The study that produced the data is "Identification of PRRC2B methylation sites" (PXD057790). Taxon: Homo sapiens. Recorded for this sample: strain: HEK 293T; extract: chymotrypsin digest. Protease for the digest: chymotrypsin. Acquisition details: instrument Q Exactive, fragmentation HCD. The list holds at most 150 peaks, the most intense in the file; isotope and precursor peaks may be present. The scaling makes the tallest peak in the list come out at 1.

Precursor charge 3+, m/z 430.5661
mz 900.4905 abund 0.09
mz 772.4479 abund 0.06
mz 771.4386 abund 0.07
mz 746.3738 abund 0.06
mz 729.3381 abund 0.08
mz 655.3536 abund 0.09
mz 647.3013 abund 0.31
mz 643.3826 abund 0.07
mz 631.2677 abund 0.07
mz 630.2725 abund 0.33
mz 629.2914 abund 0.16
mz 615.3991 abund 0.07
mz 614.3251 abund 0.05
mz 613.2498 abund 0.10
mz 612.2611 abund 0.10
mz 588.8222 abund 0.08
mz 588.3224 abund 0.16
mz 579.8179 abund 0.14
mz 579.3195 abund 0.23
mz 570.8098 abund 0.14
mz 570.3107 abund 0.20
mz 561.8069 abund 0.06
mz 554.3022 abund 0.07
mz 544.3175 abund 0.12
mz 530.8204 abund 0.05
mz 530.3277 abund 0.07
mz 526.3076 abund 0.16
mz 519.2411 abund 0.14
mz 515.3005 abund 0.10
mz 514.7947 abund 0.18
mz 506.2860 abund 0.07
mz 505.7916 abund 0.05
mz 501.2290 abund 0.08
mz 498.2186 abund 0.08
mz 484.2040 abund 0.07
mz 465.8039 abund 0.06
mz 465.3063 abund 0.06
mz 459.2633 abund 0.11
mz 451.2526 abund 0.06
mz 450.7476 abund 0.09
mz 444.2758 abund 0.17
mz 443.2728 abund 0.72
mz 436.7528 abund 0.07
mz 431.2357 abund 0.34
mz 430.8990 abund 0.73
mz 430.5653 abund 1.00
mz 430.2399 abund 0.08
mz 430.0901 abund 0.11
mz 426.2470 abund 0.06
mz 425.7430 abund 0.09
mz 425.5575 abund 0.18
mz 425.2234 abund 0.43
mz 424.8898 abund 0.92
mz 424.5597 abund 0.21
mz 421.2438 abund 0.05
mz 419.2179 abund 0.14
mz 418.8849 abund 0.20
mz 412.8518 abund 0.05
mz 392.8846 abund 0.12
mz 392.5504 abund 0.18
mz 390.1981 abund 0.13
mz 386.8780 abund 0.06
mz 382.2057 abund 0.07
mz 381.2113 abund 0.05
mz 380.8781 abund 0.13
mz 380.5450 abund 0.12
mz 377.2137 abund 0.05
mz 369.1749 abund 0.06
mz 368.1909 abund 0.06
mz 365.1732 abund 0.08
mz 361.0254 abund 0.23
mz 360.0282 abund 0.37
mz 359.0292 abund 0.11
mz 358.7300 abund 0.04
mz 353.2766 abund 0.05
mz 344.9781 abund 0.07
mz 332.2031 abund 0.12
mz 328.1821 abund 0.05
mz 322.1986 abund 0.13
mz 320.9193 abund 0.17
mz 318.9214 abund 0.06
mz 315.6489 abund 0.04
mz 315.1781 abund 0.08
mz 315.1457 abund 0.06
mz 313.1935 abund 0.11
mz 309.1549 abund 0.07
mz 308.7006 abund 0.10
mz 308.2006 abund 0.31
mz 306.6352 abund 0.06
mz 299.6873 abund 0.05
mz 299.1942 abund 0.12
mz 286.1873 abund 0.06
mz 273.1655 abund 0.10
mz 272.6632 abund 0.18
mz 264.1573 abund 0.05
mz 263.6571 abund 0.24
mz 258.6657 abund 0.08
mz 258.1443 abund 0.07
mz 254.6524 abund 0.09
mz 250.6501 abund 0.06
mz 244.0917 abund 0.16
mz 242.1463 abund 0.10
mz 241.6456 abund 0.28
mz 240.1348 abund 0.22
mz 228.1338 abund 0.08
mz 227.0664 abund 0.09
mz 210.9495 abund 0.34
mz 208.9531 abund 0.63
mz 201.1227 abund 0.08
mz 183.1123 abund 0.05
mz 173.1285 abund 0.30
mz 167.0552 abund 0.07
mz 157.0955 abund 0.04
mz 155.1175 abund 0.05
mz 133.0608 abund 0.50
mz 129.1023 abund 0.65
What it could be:
1. RGTKTVQEKEN (0.99)
Monoisotopic mass: 1288.6735 Da; Error: +2.3 ppm; Intensity explained: 58%; Bond coverage: 8 of 10; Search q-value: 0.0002; Source protein: Large ribosomal subunit protein uL2 (RPL8, P62917); Protein's organism: Homo sapiens; Stretches of unproven order: R1-T3
Peak annotations: y1 (133.0608), y3 (390.1981), y4 (519.2411), y5 (647.3013), y6 (746.3738), b3 (315.1781), b4 (443.2728), b5 (544.3175), b5++ (272.6632), b6 (643.3826), b6++ (322.1986), b7 (771.4386), b8 (900.4905), b8++ (450.7476), b9++ (514.7947), b10++ (579.3195), y2-H2O (244.0917), y4-H2O (501.2290), y5-H2O (629.2914), y5-NH3 (630.2725), y5-H2O++ (315.1457), y6-NH3 (729.3381), y6-NH3++ (365.1732), b5-H2O (526.3076), b5-H2O++ (263.6571), b6-H2O++ (313.1935), b9-H2O++ (505.7916), b9-NH3++ (506.2860), b10-H2O++ (570.3107), prec-H2O+++ (424.5597), prec-NH3+++ (424.8898), prec+++ (430.5653), int. TV-CO (173.1285), int. TV-H2O (183.1123), int. TV (201.1227), int. VQ (228.1338), int. EK-H2O (240.1348), int. EK (258.1443), b5-H2O++ M+1 (264.1573), b5++ M+1 (273.1655), y5-H2O++ M+1 (315.6489), prec-NH3+++ M+1 (425.2234), prec-NH3+++ M+2 (425.5575), prec+++ M+1 (430.8990), prec+++ M+2 (431.2357), b4 M+1 (444.2758), b8++ M+1 (451.2526), b9++ M+1 (515.3005), b10-H2O++ M+1 (570.8098), b10++ M+1 (579.8179), b7 M+1 (772.4479)